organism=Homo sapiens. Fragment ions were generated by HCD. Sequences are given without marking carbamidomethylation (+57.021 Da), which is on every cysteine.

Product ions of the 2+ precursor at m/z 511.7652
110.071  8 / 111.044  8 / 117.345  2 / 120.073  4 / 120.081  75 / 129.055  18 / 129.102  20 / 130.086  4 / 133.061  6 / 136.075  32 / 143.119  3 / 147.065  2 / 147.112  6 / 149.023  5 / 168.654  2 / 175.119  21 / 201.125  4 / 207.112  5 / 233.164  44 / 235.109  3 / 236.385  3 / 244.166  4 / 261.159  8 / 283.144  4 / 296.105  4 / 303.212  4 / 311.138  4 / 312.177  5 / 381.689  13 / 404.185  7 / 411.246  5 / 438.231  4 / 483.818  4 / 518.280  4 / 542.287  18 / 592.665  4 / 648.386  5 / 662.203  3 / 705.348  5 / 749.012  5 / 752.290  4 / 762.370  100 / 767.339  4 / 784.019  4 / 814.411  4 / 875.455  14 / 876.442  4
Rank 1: FLGYMVHR (confidence 0.99)
Elemental formula: C48H71N13O10S
Mass error: -0.9 ppm
Cleavages seen: 7 of 7
Source protein: DNA-directed RNA polymerase II subunit RPB2 (POLR2B, P30876)
Protein positions: 364-371
Species: Homo sapiens
Precursor neutral mass: 1021.516 Da
Order taken from the database: none
What each peak is:
mz,ion
110.07,imm H
120.08,imm F
136.08,imm Y
175.12,y1+
233.16,a2+
261.16,b2+
312.18,y2+
381.69,y6++
411.25,y3+
438.23,y7++
542.29,y4+
705.35,y5+
762.37,y6+
875.46,y7+